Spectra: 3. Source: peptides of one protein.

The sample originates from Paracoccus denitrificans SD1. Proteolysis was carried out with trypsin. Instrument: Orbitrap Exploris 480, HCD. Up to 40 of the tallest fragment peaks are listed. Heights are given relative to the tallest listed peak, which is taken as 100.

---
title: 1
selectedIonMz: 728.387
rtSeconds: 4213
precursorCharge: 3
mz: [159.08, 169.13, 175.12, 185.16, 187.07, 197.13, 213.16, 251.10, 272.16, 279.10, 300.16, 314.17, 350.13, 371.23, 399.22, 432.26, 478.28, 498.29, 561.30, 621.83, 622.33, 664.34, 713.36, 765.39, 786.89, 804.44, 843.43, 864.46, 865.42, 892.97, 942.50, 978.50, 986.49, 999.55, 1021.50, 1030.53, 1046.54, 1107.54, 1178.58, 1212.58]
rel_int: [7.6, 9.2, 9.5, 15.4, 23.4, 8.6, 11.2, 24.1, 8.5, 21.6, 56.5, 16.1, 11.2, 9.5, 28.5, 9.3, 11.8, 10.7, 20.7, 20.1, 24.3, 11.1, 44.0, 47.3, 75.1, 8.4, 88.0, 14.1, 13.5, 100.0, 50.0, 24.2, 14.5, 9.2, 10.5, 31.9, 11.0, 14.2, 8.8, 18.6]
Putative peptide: GEIVVLFGRPEPAAADEGSLR
Confidence in the match: 99%
Ions assigned: [(159.08, "a2"), (175.12, "y1"), (185.16, "int IV-CO"), (187.07, "b2"), (213.16, "int IV"), (272.16, "a3"), (300.16, "b3"), (371.23, "a4"), (399.22, "b4"), (432.26, "y4"), (498.29, "b5"), (561.30, "y5"), (713.36, "y14^2"), (786.89, "y15^2"), (843.43, "y16^2"), (892.97, "y17^2"), (942.50, "y18^2"), (986.49, "y10"), (1212.58, "y12")]
Further peaks fit a co-eluting peptide: DYAENVTADFGVR (2+, m/z 728.84): b2 279.10, b3 350.13, y4 478.28, y6 664.34, y7 765.39, y8 864.46, y9 978.50, y10 1107.54, y11 1178.58

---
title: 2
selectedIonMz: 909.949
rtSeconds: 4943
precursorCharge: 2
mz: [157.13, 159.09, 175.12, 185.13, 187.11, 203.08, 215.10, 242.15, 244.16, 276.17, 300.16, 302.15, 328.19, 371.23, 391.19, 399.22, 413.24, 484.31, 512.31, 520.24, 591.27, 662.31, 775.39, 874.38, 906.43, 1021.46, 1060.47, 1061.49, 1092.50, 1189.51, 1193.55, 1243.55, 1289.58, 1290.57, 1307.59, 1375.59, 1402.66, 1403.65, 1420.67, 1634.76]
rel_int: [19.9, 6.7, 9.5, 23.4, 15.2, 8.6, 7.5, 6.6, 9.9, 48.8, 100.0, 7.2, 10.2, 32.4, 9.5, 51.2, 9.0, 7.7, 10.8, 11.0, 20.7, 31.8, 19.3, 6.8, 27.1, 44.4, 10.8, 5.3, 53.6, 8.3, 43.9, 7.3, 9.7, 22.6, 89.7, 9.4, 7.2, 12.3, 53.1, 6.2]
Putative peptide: ALDVLNTADMLAAEDTR
Confidence in the match: 99%
Ions assigned: [(157.13, "a2"), (175.12, "y1"), (185.13, "b2"), (187.11, "int DV-CO"), (215.10, "int DV"), (276.17, "y2"), (300.16, "b3"), (328.19, "int LDV"), (371.23, "a4"), (391.19, "y3"), (399.22, "b4"), (484.31, "a5"), (512.31, "b5"), (520.24, "y4"), (591.27, "y5"), (662.31, "y6"), (775.39, "y7"), (906.43, "y8"), (1021.46, "y9"), (1092.50, "y10"), (1193.55, "y11"), (1289.58, "y12-H2O"), (1290.57, "y12-NH3"), (1307.59, "y12"), (1402.66, "y13-H2O"), (1403.65, "y13-NH3"), (1420.67, "y13"), (1634.76, "y15")]

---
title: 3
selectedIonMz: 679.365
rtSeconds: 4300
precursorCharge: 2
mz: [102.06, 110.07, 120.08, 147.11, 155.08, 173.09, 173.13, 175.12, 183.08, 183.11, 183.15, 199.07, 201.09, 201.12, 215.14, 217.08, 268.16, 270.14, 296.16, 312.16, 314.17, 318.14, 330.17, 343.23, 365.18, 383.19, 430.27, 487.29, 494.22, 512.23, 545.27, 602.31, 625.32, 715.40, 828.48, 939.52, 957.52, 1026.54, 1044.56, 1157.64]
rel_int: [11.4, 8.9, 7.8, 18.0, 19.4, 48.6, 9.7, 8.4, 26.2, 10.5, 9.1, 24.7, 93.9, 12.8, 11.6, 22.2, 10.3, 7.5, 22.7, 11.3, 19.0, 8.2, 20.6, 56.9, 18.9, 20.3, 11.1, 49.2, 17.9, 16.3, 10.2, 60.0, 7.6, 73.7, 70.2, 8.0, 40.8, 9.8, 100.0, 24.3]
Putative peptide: EALSELLDGSPVK
Confidence in the match: 99%
Ions assigned: [(102.06, "a1"), (147.11, "y1"), (173.09, "a2"), (173.13, "int LS-CO"), (183.08, "b2-H2O"), (183.11, "int LS-H2O"), (199.07, "int SE-H2O"), (201.09, "b2"), (201.12, "int LS"), (217.08, "int SE"), (296.16, "b3-H2O"), (312.16, "int LSE-H2O"), (314.17, "b3"), (330.17, "int LSE"), (343.23, "y3"), (383.19, "b4-H2O"), (430.27, "y4"), (487.29, "y5"), (512.23, "b5-H2O"), (602.31, "y6"), (625.32, "b6-H2O"), (715.40, "y7"), (828.48, "y8"), (939.52, "y9-H2O"), (957.52, "y9"), (1026.54, "y10-H2O"), (1044.56, "y10"), (1157.64, "y11")]

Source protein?
Ribosomal RNA small subunit methyltransferase I (rsmI, A1B930).

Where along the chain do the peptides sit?
ALDVLNTADMLAAEDTR (45-61), GEIVVLFGRPEPAAADEGSLR (240-260), EALSELLDGSPVK (261-273).

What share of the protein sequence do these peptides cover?
Coverage 17% (51/302 residues).